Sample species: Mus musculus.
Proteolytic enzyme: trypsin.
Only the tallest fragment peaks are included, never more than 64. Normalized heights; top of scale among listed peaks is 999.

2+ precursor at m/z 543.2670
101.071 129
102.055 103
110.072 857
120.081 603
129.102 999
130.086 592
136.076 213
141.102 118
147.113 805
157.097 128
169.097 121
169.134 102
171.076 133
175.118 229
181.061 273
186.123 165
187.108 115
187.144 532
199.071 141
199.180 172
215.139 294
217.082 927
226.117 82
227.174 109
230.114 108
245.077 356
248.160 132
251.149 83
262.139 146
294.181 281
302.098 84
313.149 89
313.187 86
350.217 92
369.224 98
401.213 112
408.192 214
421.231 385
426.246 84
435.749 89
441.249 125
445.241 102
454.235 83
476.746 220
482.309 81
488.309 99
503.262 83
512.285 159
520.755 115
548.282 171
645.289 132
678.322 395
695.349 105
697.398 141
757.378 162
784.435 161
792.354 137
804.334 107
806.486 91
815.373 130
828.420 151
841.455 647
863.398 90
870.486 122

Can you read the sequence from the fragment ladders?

The neutral mass calculated from the precursor m/z 543.2670 and charge 2+ is 1084.519 Da.

Starting from water plus a proton (19.018), the y series reads from the C-terminus:
y1 147.113: +128.095 = K
y2 294.181: +147.068 = F
y3 441.249: +147.068 = F
y4 512.285: +71.036 = A
y5 697.398: +185.113 = K(+57.02)
y6 784.435: +87.037 = S
y7 841.455: +57.020 = G
Last y ion to MH+: 244.07 = a gap that could be D + E, or M(+15.99) + P

b series, read from the N-terminus, beginning at a proton (1.007):
b2 245.077: +244.070 = a gap that could be D + E, or M(+15.99) + P
b3 302.098: +57.021 = G
b(n) 645.289: +343.191 = an unread stretch
b(n) 792.354: +147.065 = F
What is left from the last b ion to MH+ less water: 275.16 = a gap that could be F + K

Result: [gap 244.070]GSK[+57.0215]AFFK, incomplete where a mass is shown.

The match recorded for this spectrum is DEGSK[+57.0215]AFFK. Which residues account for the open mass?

- DE: calculated 244.070, observed 244.070
The whole peptide comes to 1084.519 Da, against 1084.519 measured.

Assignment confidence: very likely, 90%
Explained peaks: 147.113 = y1; 294.181 = y2; 441.249 = y3; 512.285 = y4; 697.398 = y5; 784.435 = y6; 841.455 = y7; 421.231 = y7 2+; 245.077 = b2; 302.098 = b3; 645.289 = b6; 792.354 = b7; 129.102 = y1-H2O; 130.086 = y1-NH3; 476.746 = y8-H2O 2+; 217.082 = a2; 401.213 = internal GSK[+57.0215]A; 102.055 = immonium E; 120.081 = immonium F